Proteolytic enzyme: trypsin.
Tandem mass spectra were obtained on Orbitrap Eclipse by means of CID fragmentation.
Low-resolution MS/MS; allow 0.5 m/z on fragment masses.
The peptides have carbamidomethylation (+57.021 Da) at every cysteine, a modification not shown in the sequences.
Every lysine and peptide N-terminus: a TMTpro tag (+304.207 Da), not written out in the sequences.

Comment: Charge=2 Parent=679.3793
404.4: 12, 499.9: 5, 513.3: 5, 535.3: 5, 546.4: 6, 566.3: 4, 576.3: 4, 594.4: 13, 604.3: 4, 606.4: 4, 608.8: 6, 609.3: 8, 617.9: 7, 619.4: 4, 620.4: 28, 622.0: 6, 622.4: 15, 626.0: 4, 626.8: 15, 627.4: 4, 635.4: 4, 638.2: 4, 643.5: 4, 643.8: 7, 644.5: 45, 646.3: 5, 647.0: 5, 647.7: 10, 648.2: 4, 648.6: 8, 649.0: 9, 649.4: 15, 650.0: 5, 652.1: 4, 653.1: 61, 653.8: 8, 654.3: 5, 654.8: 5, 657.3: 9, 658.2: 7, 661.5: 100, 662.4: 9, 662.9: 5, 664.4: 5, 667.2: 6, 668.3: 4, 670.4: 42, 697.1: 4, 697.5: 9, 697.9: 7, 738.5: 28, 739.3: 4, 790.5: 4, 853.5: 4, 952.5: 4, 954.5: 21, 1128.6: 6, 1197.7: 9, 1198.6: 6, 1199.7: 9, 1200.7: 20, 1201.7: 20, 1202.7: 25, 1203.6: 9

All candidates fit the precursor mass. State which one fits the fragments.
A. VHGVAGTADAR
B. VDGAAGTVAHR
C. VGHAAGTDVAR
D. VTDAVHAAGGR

It is D, VTDAVHAAGGR.

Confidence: firm
Assignments:
| m/z | ion |
|---|---|
| 404.4 | b1 |
| 620.4 | b3 |
| 649.4 | y7-H2O |
| 670.4 | parent-H2O^2 |
| 738.5 | y8 |
| 739.3 | y8+i |
| 790.5 | b5 |
| 853.5 | y9 |
| 954.5 | y10 |